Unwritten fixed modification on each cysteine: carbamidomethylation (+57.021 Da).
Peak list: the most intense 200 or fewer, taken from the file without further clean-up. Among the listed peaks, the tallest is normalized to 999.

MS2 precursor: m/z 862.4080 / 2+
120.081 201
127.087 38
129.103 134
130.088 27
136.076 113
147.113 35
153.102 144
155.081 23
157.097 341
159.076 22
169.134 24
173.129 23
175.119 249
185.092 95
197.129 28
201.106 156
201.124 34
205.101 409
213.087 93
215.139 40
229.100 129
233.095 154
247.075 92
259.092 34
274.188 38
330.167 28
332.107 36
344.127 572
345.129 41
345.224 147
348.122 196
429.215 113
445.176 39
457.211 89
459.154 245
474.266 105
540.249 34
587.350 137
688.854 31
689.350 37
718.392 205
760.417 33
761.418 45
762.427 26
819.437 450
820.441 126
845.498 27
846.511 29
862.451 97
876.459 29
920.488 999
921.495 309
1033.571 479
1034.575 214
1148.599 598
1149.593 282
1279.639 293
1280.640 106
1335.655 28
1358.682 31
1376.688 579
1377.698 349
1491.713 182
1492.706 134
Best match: TMDPMDITTMLEAVR (confident)
Elemental formula: C71H122N18O25S3; Monoisotopic mass: 1722.7991 Da; Intensity explained: 83%; Observed mass: 1722.801 Da
Fragment ions:
y1	175.119
internal-DP-CO	185.092
internal-IT-H2O	197.129
internal-PM-CO	201.106
a2	205.101
internal-DP	213.087
internal-IT	215.139
internal-PM	229.100
b2	233.095
internal-MD	247.075
y2	274.188
internal-DIT	330.167
internal-MDP	344.127
internal-MDP isotope	345.129
y3	345.224
b3	348.122
b4	445.176
internal-PMDI	457.211
internal-DPMD	459.154
y4	474.266
y5	587.350
y12^2+	688.854
y12^2+ isotope	689.350
y6	718.392
y7	819.437
y7 isotope	820.441
y8	920.488
y8 isotope	921.495
y9	1033.571
y9 isotope	1034.575
y10	1148.599
y10 isotope	1149.593
y11	1279.639
y11 isotope	1280.640
y12-H2O	1358.682
y12	1376.688
y12 isotope	1377.698
y13	1491.713
y13 isotope	1492.706

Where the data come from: Sample organism: Dreissena polymorpha. Digested with trypsin. Measurements were performed with Q Exactive as the instrument.